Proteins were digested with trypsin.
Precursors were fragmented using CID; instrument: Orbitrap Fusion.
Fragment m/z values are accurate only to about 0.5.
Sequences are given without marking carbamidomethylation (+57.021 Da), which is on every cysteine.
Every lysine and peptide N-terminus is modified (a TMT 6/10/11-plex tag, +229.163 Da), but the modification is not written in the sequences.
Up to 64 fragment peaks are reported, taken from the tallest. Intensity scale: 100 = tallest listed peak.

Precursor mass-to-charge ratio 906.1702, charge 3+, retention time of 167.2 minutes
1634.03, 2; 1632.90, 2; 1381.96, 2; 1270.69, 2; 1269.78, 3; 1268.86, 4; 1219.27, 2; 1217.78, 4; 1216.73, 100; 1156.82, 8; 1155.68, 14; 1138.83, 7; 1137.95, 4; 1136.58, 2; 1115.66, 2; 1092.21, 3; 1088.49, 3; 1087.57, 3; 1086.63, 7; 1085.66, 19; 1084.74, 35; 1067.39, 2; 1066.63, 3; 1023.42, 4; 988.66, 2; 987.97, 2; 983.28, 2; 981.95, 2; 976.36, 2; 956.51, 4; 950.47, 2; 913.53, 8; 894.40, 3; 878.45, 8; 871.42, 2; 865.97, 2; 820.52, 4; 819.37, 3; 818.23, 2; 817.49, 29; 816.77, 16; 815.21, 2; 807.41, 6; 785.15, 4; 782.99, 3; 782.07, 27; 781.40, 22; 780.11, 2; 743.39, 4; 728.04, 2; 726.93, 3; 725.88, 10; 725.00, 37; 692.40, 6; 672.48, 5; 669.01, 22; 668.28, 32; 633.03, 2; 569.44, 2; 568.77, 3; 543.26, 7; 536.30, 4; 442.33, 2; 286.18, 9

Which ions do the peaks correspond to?
286.18 -> y3 +PVA; 442.33 -> y4 +R; 543.26 -> y5 +T; 672.48 -> y6 +E; 743.39 -> y7 +A; 1084.74 -> y10 +PML; 1155.68 -> y11 +A; 1268.86 -> y12 +L; 1381.96 -> y13 +L; 1136.58 -> b9; 668.28 -> b11++ +QA; 725.00 -> b12++ +L; 781.40 -> b13++ +L; 1632.90 -> b14 +A; 816.77 -> b14++; 1066.63 -> y10-H2O; 820.52 -> b6-H2O; 1085.66 -> y10 13C; 1156.82 -> y11 13C; 1269.78 -> y12 13C; 1634.03 -> b14 13C

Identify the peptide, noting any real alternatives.
* PAPVDEAQVQALLAPMLAETRPVA, 0.99

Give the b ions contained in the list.
b9, b11, b12, b13 and b14.